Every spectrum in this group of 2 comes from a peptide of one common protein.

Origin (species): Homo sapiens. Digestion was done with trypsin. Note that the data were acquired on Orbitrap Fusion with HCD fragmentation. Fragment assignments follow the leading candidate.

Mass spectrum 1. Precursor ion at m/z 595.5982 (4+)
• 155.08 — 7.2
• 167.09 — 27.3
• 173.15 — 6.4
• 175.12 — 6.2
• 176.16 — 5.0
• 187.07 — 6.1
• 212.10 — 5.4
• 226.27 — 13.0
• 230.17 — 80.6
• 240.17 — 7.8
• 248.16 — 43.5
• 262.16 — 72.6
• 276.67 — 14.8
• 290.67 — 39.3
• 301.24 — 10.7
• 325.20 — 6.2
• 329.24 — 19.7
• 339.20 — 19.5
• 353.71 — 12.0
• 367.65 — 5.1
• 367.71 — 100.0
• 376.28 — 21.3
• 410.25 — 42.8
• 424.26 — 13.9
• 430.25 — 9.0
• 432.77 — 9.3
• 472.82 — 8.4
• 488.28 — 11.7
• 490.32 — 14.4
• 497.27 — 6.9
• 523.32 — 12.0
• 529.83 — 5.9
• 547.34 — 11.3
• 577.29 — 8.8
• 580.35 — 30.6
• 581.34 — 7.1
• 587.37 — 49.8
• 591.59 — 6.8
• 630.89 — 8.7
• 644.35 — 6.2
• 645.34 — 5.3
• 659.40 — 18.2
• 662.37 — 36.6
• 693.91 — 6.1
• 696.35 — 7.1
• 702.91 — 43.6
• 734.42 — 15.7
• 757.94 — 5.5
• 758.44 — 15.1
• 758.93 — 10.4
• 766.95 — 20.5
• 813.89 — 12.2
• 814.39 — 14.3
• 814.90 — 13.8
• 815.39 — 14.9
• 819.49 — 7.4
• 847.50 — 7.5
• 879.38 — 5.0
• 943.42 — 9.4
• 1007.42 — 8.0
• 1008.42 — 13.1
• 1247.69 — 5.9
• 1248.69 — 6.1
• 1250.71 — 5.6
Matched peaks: 376.28 [y(1) +K(tmt)]; 490.32 [y(2) +N]; 587.37 [y(3) +P]; 472.82 [y(4)++ +K(tmt)]; 529.83 [y(5)++ +N]; 630.89 [y(7)++ +TT]; 659.40 [y(8)++ +G]; 702.91 [y(9)++ +S]; 766.95 [y(10)++ +Q]; 329.24 [b(1) +(tmt)-V]; 523.32 [b(2) +H(cam)]; 262.16 [b(2)++]; 290.67 [b(3)++ +G]; 339.20 [b(4)++ +P]; 734.42 [b(5) +G]; 367.71 [b(5)++]; 847.50 [b(6) +I]; 424.26 [b(6)++]; 488.28 [b(7)++ +Q]; 693.91 [y(9)-H2O++]; 757.94 [y(10)-H2O++]; 301.24 [a(1)]; 155.08 [int. GP]; 212.10 [int. PN]; 230.17 [whole tag]
Sequence: (tmt)-VH(cam)GPGIQSGTTNK(tmt)PNK(tmt)
Match confidence: 90%

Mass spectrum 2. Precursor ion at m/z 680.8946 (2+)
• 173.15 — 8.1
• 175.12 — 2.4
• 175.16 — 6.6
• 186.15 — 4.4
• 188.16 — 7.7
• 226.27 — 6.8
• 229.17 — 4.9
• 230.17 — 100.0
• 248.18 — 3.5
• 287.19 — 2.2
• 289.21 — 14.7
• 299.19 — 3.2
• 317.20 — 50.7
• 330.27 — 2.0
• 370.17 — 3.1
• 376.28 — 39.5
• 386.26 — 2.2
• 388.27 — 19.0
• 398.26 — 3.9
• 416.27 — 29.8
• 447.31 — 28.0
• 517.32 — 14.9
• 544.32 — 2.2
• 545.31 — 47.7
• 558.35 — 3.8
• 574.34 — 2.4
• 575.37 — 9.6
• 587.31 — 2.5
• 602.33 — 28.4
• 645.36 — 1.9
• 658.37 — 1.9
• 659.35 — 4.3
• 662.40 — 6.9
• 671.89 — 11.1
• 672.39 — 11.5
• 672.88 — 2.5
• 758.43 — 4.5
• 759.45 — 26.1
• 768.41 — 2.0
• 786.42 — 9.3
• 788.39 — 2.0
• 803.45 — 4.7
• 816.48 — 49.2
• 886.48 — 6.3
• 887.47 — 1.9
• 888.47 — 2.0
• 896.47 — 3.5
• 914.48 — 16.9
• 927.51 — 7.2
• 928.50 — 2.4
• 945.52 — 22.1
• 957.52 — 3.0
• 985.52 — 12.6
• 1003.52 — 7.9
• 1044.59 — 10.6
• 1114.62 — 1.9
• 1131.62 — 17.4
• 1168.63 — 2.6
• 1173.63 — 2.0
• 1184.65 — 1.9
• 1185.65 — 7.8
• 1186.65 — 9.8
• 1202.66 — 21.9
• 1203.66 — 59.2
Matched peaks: 376.28 [y(1) +K(tmt)]; 447.31 [y(2) +A]; 575.37 [y(3) +Q]; 662.40 [y(4) +S]; 759.45 [y(5) +P]; 816.48 [y(6) +G]; 945.52 [y(7) +E]; 1044.59 [y(8) +V]; 317.20 [b(1) +(tmt)-S]; 416.27 [b(2) +V]; 545.31 [b(3) +E]; 602.33 [b(4) +G]; 786.42 [b(6) +PS]; 914.48 [b(7) +Q]; 985.52 [b(8) +A]; 558.35 [y(3)-NH3]; 927.51 [y(7)-H2O]; 398.26 [b(2)-H2O]; 768.41 [b(6)-H2O]; 896.47 [b(7)-H2O]; 289.21 [a(1)]; 388.27 [a(2)]; 517.32 [a(3)]; 574.34 [a(4)]; 886.48 [a(7)]; 957.52 [a(8)]; 671.89 [precursor-H2O++]; 370.17 [int. GPSQ]; 230.17 [whole tag]; 672.39 [precursor-H2O++ 13C]
Sequence: (tmt)-SVEGPSQAK(tmt)
Match confidence: 99%

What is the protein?
Filamin-A (FLNA, P21333).